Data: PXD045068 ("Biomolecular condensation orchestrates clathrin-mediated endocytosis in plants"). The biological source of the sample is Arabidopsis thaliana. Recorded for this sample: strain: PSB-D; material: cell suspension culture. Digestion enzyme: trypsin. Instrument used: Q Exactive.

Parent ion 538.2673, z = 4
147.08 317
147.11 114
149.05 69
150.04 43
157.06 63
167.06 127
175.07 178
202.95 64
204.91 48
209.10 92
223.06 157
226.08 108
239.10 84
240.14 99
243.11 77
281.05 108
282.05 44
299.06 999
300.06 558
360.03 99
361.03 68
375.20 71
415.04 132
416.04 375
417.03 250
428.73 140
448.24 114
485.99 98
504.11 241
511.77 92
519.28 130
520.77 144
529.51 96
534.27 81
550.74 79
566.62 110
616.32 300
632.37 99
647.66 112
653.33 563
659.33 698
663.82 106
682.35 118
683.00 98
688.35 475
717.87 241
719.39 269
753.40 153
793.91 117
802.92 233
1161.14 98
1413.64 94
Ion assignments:
- 147.11: y1
- 448.24: y4
- 519.28: y5
- 632.37: y6
- 719.39: y7
- 428.73: y8^2
- 520.77: y10^2
- 717.87: y13^2
- 753.40: y14^2
- 802.92: y15^2
- 616.32: y17^3
- 659.33: y18^3
- 688.35: y19^3
- 175.07: b2
- 511.77: y10-18^2
- 793.91: y15-18^2
- 157.06: b2-18
- 1413.64: b13-18
- 147.08: a2
- 209.10: AH internal
- 243.11: NQ internal
Assignment: SSENQVAHKEPSHSIAATEK (confidence 0.99)
Calculated mass: 2149.0400 Da; Mass error: +0.1 ppm; Share of listed intensity explained: 44%; Backbone bonds with an ion: 13 of 19; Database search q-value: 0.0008